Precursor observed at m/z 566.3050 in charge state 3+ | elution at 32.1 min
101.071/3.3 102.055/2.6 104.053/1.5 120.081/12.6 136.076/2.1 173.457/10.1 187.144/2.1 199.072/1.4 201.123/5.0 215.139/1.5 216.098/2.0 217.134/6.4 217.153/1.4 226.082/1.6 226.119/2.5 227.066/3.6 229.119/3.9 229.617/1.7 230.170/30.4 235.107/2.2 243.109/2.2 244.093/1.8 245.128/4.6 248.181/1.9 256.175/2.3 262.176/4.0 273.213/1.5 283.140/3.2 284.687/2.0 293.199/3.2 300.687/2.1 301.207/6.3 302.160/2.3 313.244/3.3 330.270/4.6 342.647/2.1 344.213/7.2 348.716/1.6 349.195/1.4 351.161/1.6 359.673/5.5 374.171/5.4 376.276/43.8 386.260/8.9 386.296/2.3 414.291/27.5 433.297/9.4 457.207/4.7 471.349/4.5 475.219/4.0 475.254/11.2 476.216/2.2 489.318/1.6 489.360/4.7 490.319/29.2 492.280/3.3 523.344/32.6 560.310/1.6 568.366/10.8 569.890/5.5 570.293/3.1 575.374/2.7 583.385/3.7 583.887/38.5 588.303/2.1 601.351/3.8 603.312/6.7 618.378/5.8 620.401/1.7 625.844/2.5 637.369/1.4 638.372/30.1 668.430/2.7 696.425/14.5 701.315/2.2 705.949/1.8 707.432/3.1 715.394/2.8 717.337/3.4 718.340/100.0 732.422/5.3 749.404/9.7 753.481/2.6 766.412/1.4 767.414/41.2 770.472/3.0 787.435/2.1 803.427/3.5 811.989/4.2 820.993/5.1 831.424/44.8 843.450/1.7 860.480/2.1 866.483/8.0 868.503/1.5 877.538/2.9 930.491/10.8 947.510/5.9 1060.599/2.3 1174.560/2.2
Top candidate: [TMT6plex]-NMQDLVEDFK[TMT6plex]
ID confidence: 0.99
PTMs: a TMT 6/10/11-plex tag on the N-terminus and a TMT 6/10/11-plex tag on K10
Chemical formula: C69[13C]8H123N15[15N]2O23S
Precursor mass error: +1.4 ppm
Share of listed intensity explained: 55%
Backbone bonds with an ion: 9 of 9
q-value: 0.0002
Neutral mass: 1695.893 Da
Order taken from the database: none
Identified fragments:
- 376.276: y1
- 523.344: y2
- 262.176: y2++
- 638.372: y3
- 767.414: y4
- 866.483: y5
- 344.213: b1
- 475.254: b2
- 603.312: b3
- 718.340: b4
- 831.424: b5
- 930.491: b6
- 1174.560: b8
- 749.404: y4-H2O
- 701.315: b4-NH3
- 803.427: a5
- 201.123: int DL-CO
- 216.098: int QD-CO
- 229.119: int DL
- 244.093: int QD
- 101.071: immonium Q
- 102.055: immonium E
- 104.053: immonium M
- 120.081: immonium F
- 230.170: intact tag

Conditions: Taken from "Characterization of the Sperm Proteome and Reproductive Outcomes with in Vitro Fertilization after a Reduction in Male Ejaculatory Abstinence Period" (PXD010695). Derived from Homo sapiens. Recorded for this sample: material: sperm from semen; clinical group: normal. Digestion of the proteins employed trypsin. Tandem mass spectra were obtained on Orbitrap Fusion by means of HCD fragmentation.